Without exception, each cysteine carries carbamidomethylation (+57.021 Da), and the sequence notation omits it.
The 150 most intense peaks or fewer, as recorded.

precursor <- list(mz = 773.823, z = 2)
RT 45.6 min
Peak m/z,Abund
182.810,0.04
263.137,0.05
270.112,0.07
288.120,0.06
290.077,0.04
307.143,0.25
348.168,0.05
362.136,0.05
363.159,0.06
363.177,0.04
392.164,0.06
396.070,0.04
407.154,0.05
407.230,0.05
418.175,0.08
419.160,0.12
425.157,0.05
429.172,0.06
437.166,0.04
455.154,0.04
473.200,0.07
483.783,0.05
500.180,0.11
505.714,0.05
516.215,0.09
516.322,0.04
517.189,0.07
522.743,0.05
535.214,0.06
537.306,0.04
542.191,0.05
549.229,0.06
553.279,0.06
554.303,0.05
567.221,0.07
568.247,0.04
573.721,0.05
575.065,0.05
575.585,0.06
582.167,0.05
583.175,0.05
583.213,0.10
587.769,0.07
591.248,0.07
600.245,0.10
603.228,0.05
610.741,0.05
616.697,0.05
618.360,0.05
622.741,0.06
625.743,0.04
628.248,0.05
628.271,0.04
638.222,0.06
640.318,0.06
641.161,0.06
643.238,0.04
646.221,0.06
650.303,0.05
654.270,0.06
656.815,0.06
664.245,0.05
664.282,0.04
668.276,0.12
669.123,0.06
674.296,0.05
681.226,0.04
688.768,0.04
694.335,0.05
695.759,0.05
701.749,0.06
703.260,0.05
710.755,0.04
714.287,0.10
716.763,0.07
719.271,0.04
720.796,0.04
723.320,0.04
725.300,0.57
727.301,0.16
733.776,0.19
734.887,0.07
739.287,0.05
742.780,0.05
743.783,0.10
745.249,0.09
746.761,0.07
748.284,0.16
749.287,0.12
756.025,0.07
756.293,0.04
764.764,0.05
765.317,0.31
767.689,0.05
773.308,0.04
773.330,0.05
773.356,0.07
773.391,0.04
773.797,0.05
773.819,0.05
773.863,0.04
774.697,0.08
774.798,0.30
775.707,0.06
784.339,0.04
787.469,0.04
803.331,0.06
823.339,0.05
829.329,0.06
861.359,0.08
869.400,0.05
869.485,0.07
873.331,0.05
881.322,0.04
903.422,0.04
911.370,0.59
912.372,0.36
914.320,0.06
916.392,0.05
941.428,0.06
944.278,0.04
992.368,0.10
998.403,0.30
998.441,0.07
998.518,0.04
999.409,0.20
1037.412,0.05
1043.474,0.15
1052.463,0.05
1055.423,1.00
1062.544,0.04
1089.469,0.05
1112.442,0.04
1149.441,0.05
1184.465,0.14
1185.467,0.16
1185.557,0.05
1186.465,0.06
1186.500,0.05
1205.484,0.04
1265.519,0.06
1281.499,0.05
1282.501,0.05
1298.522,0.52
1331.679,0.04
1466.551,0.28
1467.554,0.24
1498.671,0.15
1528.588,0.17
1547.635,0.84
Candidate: TFNEGSWGTMECK [0.99]
Mods: only the fixed ones
Molecular formula: C65H95N17O23S2
Theoretical neutral mass: 1545.6228 Da
Source protein: Endonuclease domain-containing 1 protein-like (LOC123738287, A0ABM3EE09)
Position in protein: 185-197
Neutral mass: 1545.631 Da
Marked peaks:
1055.423	y9+
911.370	y7+
725.300	y6+
1298.522	y11+
912.372	y7+ isotope
765.317	precursor-NH3++
998.403	y8+
307.143	y2+
999.409	y8+ isotope
1185.467	y10+ isotope
1184.465	y10+
668.276	y5+
419.160	y3-NH3+
714.287	y12-H2O++
418.175	y3-H2O+
861.359	b8-H2O+
567.221	y4+
363.159	b3+
549.229	b5+
1186.465	y10+ 2nd isotope
362.136	int TME
773.819	precursor++
1037.412	y9-H2O+
1281.499	y11-NH3+
1282.501	y11-NH3+ isotope

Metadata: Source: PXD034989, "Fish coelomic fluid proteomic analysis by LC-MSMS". Protease for the digest: trypsin. The spectra were recorded on timsTOF Pro.